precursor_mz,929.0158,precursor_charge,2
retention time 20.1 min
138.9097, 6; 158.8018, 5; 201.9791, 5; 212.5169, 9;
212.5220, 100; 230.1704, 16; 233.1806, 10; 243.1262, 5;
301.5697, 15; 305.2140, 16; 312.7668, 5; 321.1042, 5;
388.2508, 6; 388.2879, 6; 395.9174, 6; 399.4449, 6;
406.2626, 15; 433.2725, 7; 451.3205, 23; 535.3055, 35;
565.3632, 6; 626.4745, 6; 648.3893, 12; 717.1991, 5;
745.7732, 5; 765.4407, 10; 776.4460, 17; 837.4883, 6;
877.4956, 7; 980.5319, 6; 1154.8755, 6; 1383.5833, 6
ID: (tmtpro)-TELQTTNAENK(tmtpro)
Confidence: very strong
Modifications: a TMTpro tag on the N-terminus and a TMTpro tag on K11
Formula: C66[13C]14H135N17[15N]4O28
Calculated mass: 1856.0137 Da
Intensity explained: 37%
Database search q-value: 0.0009
Annotation: 451.3205 is y_1 +K(tmtpro); 565.3632 is y_2 +N; 765.4407 is y_4 +AE; 980.5319 is y_6 +TN; 406.2626 is b_1 +(tmtpro)-T; 535.3055 is b_2 +E; 648.3893 is b_3 +L; 776.4460 is b_4 +Q; 877.4956 is b_5 +T; 305.2140 is cleaved tag

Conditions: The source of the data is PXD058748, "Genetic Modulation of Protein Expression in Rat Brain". The sample material stems from Rattus norvegicus. Experimental condition: material: whole brain. Digestion of the proteins employed trypsin. The instrument was Orbitrap Fusion, and the fragmentation method was HCD.